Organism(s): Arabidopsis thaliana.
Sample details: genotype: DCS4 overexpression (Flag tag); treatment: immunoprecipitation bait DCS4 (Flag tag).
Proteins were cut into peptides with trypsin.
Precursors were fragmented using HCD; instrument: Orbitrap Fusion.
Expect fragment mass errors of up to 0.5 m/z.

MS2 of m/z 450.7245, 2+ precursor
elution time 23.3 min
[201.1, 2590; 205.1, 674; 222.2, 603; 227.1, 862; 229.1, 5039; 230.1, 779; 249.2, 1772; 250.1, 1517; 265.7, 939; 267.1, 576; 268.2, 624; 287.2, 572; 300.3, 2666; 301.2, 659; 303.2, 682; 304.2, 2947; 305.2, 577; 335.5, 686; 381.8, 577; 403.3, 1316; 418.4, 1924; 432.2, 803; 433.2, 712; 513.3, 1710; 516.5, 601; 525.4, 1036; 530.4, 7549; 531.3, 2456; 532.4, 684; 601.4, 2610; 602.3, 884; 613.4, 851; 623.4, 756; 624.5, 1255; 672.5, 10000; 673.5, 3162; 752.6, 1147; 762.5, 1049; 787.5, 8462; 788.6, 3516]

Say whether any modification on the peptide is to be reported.
No reportable modification.

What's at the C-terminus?
Arginine [R].

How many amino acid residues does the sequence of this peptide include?
The peptide has 8 residues.

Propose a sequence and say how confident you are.
1. IDAAPEER, near certain, 99%

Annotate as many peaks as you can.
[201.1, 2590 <a2>; 205.1, 674 <?>; 222.2, 603 <?>; 227.1, 862 <?>; 229.1, 5039 <b2>; 230.1, 779 <?>; 249.2, 1772 <?>; 250.1, 1517 <?>; 265.7, 939 <y4++>; 267.1, 576 <?>; 268.2, 624 <?>; 287.2, 572 <y2-NH3>; 300.3, 2666 <b3>; 301.2, 659 <?>; 303.2, 682 <?>; 304.2, 2947 <y2>; 305.2, 577 <?>; 335.5, 686 <?>; 381.8, 577 <?>; 403.3, 1316 <?>; 418.4, 1924 <?>; 432.2, 803 <?>; 433.2, 712 <?>; 513.3, 1710 <y4-NH3>; 516.5, 601 <?>; 525.4, 1036 <?>; 530.4, 7549 <y4>; 531.3, 2456 <y4 isotope>; 532.4, 684 <?>; 601.4, 2610 <y5>; 602.3, 884 <y5 isotope>; 613.4, 851 <?>; 623.4, 756 <?>; 624.5, 1255 <?>; 672.5, 10000 <y6>; 673.5, 3162 <y6 isotope>; 752.6, 1147 <?>; 762.5, 1049 <?>; 787.5, 8462 <y7>; 788.6, 3516 <y7 isotope>]

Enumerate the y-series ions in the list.
y2, y4, y5, y6 and y7.

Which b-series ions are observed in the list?
b2 and b3.